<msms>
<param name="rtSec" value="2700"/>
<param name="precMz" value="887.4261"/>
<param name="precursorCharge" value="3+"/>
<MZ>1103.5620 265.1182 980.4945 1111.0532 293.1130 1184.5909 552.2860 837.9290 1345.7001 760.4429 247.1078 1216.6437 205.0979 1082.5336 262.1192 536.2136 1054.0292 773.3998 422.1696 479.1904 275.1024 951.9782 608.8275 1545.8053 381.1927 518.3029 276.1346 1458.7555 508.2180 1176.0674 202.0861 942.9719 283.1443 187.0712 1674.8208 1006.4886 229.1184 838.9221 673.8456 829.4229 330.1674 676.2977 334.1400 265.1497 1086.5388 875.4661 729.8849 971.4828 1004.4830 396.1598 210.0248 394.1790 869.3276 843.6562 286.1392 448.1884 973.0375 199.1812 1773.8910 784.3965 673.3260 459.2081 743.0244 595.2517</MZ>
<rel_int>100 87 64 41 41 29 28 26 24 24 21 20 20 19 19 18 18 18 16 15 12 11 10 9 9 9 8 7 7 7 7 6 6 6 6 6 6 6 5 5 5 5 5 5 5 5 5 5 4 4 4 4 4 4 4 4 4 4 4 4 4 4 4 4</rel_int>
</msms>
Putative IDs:
1) EYFGGFGEVESIELPMDNKTNKR [99%]
Mods: none
Chemical formula: C117H178N30O39S
Precursor mass error: -0.9 ppm
Intensity explained: 85%
Cleavages seen: 16 of 22
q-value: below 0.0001
Protein: Heterogeneous nuclear ribonucleoprotein D0 (HNRNPD, Q14103)
Precursor neutral mass: 2659.256 Da
Residues the ladder does not order: E1-Y2, P15-M16, N18-K19, T20-R23
What each peak is: 187.07 = internal-GE, 205.10 = internal-FG, 229.12 = internal-EV, 262.12 = internal-FGG, 265.12 = a2, 275.10 = b2-H2O, 286.14 = internal-GEV, 293.11 = b2, 330.17 = internal-ESI, 334.14 = internal-FGE, 422.17 = b3-H2O, 459.21 = internal-ESIE, 479.19 = b4-H2O, 518.30 = y4, 536.21 = b5-H2O, 552.29 = y9^2, 608.83 = y10^2, 729.88 = y12^2, 760.44 = y6, 773.40 = y13^2, 829.42 = y14-NH3^2, 837.93 = y14^2, 875.47 = y7, 942.97 = y16-H2O^2, 951.98 = y16^2, 971.48 = y17-H2O^2, 980.49 = y17^2, 1054.03 = y18^2, 1082.53 = y19^2, 1086.54 = y9-NH3, 1103.56 = y9, 1111.05 = y20^2, 1176.07 = y21-NH3^2, 1184.59 = y21^2, 1216.64 = y10, 1345.70 = y11, 1458.76 = y12, 1545.81 = y13, 1674.82 = y14, 1773.89 = y15

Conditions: This one is from Homo sapiens. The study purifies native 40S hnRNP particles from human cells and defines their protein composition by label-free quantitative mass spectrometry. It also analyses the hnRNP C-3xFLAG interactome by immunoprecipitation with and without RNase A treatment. Peptides were produced with trypsin as the protease.